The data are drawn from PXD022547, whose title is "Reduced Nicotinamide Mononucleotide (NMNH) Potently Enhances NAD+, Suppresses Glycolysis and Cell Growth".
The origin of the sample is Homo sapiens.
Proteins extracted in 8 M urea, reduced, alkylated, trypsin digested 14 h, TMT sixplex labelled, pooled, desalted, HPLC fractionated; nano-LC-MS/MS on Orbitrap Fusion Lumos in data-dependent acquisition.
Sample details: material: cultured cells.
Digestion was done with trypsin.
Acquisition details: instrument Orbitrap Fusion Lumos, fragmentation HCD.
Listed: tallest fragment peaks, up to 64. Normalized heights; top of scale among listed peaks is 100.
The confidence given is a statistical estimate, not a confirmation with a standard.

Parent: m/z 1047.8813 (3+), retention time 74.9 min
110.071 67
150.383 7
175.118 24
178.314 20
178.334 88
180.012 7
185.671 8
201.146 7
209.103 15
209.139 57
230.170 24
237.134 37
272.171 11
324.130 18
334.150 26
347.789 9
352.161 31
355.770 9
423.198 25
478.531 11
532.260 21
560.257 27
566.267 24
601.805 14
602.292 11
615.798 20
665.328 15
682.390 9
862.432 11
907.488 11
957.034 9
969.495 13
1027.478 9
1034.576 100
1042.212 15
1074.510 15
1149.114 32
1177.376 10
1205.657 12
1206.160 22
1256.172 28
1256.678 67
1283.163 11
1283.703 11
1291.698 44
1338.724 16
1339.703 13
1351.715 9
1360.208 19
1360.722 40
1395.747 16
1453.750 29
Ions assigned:
imm. H	110.071
y1+	175.118
int AH	209.103
a2+	209.139
b2+	237.134
int DAH	324.130
b3-H2O+	334.150
b3+	352.161
b4+	423.198
a5+	532.260
b5+	560.257
b11++	566.267
b12++	615.798
b13++	665.328
y19++	1034.576
precursor-NH3+++	1042.212
b10+	1074.510
y21++	1149.114
y22++	1205.657
y22++ iso1	1206.160
y23++	1256.172
y23++ iso1	1256.678
y24-NH3++	1283.163
y24++	1291.698
y12-NH3+	1338.724
y25-NH3++	1351.715
y25++	1360.208
y25++ iso1	1360.722
y26++	1395.747
Best match: HVDAHATLNDGVVVQVMGLLSNNNQALRR (highly likely)
Calculated monoisotopic mass: 3140.6261 Da
Error: -1.3 ppm
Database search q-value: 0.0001
Protein's organism: Homo sapiens
Neutral mass: 3140.622 Da
Order not shown by the fragments: H1-V2, N9-D10, V14-R28